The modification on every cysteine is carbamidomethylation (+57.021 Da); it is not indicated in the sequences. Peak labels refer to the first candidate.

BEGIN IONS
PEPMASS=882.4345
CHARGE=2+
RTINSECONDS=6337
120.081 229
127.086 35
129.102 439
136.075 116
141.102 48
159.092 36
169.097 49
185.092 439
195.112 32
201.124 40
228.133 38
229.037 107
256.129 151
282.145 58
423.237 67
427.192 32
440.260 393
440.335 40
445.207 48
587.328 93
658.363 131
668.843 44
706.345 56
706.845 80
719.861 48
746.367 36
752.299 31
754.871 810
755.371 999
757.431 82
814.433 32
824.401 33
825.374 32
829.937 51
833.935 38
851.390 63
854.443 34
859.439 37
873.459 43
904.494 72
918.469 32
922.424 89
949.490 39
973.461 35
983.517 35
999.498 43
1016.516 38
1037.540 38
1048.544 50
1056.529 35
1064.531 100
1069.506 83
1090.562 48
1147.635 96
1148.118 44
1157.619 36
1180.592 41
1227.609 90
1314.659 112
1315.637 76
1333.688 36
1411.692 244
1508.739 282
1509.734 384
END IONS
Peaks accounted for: 755.371 = y13++ 13C, 754.871 = y13++, 185.092 = b2+, 440.260 = y4+, 1509.734 = y13+ 13C, 1508.739 = y13+, 1411.692 = y12+, 120.081 = immonium F, 256.129 = b3+, 658.363 = y6+, 136.075 = immonium Y, 1064.531 = y9+, 587.328 = y5+, 1227.609 = y10+, 757.431 = y7+, 706.845 = y12++ 13C, 904.494 = y8+, 423.237 = y4-NH3+, 282.145 = int(PPS), 706.345 = y12++, 169.097 = int(AP), 445.207 = int(PPSY), 141.102 = int(AP-CO), 228.133 = a3+, 195.112 = int(PP)
Peptide: [+42.0106]-AAAPPSYCFVAFPPRA
Reliability: 99%
Mods: acetylation on the N-terminus | Molecular formula: C83H118N20O21S | Monoisotopic mass: 1762.8501 Da | Error: +2.5 ppm | Share of listed intensity explained: 69% | Cleavages seen: 10 of 15 | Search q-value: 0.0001

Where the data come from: The sample originates from Homo sapiens. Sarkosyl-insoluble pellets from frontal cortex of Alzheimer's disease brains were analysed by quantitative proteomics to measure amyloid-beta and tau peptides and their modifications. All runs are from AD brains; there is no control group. Recorded for this sample: material: frontal cortex; clinical group: Alzheimer's disease. Proteolytic enzyme: Lys-N. Tandem mass spectra were obtained on Orbitrap Eclipse by means of HCD fragmentation.